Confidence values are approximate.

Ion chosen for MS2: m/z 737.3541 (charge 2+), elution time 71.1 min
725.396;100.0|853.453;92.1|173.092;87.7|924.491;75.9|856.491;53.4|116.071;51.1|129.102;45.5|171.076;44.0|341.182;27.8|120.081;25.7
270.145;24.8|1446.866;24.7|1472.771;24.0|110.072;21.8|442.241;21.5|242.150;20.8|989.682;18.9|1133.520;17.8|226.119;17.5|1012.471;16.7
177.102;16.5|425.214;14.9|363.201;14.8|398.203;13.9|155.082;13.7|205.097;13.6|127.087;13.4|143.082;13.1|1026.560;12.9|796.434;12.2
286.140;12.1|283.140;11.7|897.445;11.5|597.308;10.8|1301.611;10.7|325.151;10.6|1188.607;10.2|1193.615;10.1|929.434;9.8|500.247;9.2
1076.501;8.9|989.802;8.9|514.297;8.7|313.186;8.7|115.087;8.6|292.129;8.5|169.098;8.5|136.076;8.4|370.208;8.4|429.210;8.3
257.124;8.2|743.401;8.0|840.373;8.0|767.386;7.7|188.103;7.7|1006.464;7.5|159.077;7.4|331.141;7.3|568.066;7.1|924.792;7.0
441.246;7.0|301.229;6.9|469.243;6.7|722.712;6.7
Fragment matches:
y1: 116.071
y2: 173.092
y4: 341.182
y5: 398.203
y6: 469.243
y11: 897.445
y12: 1012.471
b2: 205.097
b3: 292.129
b12: 1076.501
b13: 1133.520
b15: 1301.611
y2-H2O: 155.082
y3-H2O: 226.119
b4-H2O: 331.141
a2: 177.102
internal GPAG: 283.140
internal GLD: 286.140
immonium F: 120.081
Interpretation: GFSGLDGAKGDAGPAGP (confidence 0.99)
Molecular formula: C63H96N18O23; Monoisotopic mass: 1472.6896 Da; Backbone bonds with an ion: 9 of 16; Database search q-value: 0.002; Protein: Collagen alpha-1(I) chain (COL1A1, P02452); Protein positions: 269-285; Residues the ladder does not order: G1-F2, G4-L5, G7-D11, P14-A15

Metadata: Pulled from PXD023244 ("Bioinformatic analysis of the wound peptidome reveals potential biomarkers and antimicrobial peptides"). The biological material was derived from Homo sapiens. Sample conditions: material: wound fluid; method: Q Exactive HF-X, label free, data-dependent acquisition. The analysis was done without digesting the sample with a protease.